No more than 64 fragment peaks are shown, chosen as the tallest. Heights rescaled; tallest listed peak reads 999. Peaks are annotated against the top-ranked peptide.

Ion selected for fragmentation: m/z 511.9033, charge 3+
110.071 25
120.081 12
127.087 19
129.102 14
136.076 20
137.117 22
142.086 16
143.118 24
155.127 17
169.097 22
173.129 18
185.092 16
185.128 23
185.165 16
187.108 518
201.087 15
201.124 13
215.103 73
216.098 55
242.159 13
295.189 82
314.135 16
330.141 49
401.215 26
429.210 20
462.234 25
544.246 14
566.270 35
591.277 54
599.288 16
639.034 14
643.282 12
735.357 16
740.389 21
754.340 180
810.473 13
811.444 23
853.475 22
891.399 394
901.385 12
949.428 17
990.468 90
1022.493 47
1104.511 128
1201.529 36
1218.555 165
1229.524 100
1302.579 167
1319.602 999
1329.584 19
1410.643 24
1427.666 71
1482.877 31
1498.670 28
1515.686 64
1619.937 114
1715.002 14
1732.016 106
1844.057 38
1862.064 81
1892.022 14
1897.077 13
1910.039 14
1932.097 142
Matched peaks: 185.128 -> y1 +R[+10.0083], 462.234 -> y3 +NY, 591.277 -> y4 +E, 754.340 -> y5 +Y, 891.399 -> y6 +H, 990.468 -> y7 +V, 1104.511 -> y8 +N, 1218.555 -> y9 +N, 1319.602 -> y10 +T, 215.103 -> b2 +DV, 1201.529 -> y9-NH3, 1302.579 -> y10-NH3, 187.108 -> a2, 173.129 -> internal VT-CO, 201.124 -> internal VT, 216.098 -> internal TN, 330.141 -> internal TNN, 429.210 -> internal VTNN, 110.071 -> immonium H, 136.076 -> immonium Y
Candidate: DVTNNVHYENYR[+10.0083] - very strong
Modifications: a heavy SILAC label on R12 | Chemical formula: C59[13C]6H94N16[15N]4O23 | Calculated monoisotopic mass: 1532.6883 Da | Intensity explained: 68% | Bonds covered: 9 of 11 | From protein: Septin-7 (SEPTIN7, Q16181) | Location: 299-310 | Species: Homo sapiens | Precursor neutral mass: 1532.688 Da | Stretches of unproven order: D1-V2, N10-Y11

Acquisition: Sampled organism(s): Homo sapiens. Jurkat-PD-1-OST cells mixed with SILAC heavy (Lys8/Arg10) Raji cells plus SEE, lysed in n-dodecyl-β-maltoside, Strep-Tactin affinity purification, trypsin digestion; Orbitrap Fusion Lumos HCD data-dependent acquisition. Conditions of this sample: strain: Jurkat T cells with heavy-labelled Raji B cells; material: PD-1-OST affinity-purified complexes from cell lysate; extract: Strep-Tactin affinity purification. Proteolytic enzyme: trypsin. The instrument used was Orbitrap Fusion Lumos. Fragment peaks have been charge-reduced to 1+ wherever their charge could be determined.